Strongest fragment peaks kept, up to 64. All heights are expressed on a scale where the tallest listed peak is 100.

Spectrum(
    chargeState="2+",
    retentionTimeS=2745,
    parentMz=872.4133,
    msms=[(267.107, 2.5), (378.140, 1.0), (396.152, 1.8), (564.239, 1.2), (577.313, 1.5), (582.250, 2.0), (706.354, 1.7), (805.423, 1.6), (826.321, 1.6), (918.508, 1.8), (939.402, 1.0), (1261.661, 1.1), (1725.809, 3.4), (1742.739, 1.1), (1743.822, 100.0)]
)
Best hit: HEESVEDLVETLMGR (99%)
Mods: none
Molecular formula: C72H118N20O28S
Calculated mass: 1742.8145 Da
Explained intensity: 95%
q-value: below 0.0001
Protein's organism: Caulobacter vibrioides
Observed mass: 1742.812 Da
Ions assigned: y5 577.31; y6 +E 706.35; y7 +V 805.42; y8 +L 918.51; b2 +HE 267.11; b3 +E 396.15; b5 +SV 582.25; b7 +ED 826.32; b8 +L 939.40; b3-H2O 378.14; b5-H2O 564.24; prec 1743.82

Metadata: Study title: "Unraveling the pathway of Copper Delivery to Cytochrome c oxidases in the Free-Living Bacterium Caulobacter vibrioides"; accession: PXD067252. The analysed material came from Caulobacter vibrioides NA1000. Sample details: strain: NA1000; material: whole cells. Peptides were produced with trypsin as the protease. The peptides were measured on timsTOF Pro.